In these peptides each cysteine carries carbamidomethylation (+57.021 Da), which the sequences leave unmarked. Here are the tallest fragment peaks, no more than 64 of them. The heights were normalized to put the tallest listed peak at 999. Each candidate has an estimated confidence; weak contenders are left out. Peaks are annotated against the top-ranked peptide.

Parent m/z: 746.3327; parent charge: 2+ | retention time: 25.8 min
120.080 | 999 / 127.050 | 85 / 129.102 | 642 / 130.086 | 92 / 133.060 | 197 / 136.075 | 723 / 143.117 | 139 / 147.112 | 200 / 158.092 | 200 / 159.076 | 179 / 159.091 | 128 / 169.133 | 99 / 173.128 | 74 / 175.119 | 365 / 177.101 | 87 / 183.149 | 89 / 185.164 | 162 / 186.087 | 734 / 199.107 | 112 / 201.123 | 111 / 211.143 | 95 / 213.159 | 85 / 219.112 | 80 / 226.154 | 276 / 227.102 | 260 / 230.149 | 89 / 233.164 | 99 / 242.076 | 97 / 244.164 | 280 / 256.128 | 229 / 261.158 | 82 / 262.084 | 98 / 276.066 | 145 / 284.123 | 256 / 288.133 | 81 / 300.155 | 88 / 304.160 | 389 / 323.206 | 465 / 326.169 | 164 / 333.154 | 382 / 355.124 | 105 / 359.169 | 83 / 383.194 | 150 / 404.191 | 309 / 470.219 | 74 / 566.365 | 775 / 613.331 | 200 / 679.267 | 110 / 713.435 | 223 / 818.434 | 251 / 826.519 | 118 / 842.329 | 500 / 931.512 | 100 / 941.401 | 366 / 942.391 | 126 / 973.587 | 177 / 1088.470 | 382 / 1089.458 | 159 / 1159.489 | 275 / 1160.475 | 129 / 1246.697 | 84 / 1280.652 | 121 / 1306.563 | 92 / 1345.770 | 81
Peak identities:
imm. F: 120.080
b2: 186.087
imm. Y: 136.075
y6: 842.329
y2: 304.160
y8: 1088.470
b3: 333.154
y7: 941.401
y1: 175.119
b4: 404.191
y9: 1159.489
a2: 158.092
y5: 679.267
y10: 1306.563
FA internal: 219.112
Putative IDs:
1. QGFAFVYMEDER, high
Mods: none | Molecular formula: C67H94N16O21S | Calculated mass: 1490.6500 Da | Share of listed intensity explained: 42% | Bonds covered: 8 of 11 | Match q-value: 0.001 | Taxon: Arabidopsis thaliana | Residues the ladder does not order: Q1-G2, M8-D10

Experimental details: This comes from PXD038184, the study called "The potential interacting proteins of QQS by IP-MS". Species of origin: Arabidopsis thaliana. The proteins underwent trypsin digestion. Instrument: LTQ (fragmentation by HCD).